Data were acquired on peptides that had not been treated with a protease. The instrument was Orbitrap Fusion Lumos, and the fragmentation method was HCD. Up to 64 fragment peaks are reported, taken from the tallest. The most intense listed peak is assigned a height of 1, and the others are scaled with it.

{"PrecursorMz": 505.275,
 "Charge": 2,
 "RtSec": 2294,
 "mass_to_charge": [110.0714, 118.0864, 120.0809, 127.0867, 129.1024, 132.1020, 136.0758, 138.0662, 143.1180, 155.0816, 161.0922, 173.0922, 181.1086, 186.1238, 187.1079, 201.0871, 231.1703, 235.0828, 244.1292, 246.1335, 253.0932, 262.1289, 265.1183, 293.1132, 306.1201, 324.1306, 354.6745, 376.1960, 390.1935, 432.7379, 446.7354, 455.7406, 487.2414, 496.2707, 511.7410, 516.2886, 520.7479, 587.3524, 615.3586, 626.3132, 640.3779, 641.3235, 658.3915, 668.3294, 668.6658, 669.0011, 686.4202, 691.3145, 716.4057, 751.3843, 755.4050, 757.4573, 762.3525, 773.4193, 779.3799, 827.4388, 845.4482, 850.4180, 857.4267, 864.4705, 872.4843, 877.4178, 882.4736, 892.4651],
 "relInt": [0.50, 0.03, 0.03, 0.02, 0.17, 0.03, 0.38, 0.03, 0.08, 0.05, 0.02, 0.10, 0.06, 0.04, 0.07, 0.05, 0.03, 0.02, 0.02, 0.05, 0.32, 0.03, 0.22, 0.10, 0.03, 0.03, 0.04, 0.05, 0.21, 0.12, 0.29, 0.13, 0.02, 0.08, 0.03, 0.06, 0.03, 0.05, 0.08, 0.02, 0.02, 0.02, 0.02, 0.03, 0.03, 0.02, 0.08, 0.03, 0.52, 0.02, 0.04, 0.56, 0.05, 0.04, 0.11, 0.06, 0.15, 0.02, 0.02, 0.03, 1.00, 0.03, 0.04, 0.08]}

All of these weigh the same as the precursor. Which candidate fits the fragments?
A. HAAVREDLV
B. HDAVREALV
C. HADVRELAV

Option: B; peptide: HDAVREALV. The b and y ions that match come to 7 for A, 13 for B and 8 for C.

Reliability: 0.99
Fragment ions:
118.0864 y1
231.1703 y2
587.3524 y5
686.4202 y6
757.4573 y7
872.4843 y8
253.0932 b2
324.1306 b3
354.6745 b6++
779.3799 b7
390.1935 b7++
892.4651 b8
446.7354 b8++
235.0828 b2-H2O
306.1201 b3-H2O
691.3145 b6-NH3
762.3525 b7-NH3
751.3843 a7
864.4705 a8
496.2707 precursor-H2O++
173.0922 EA-CO internal
201.0871 EA internal
110.0714 immonium H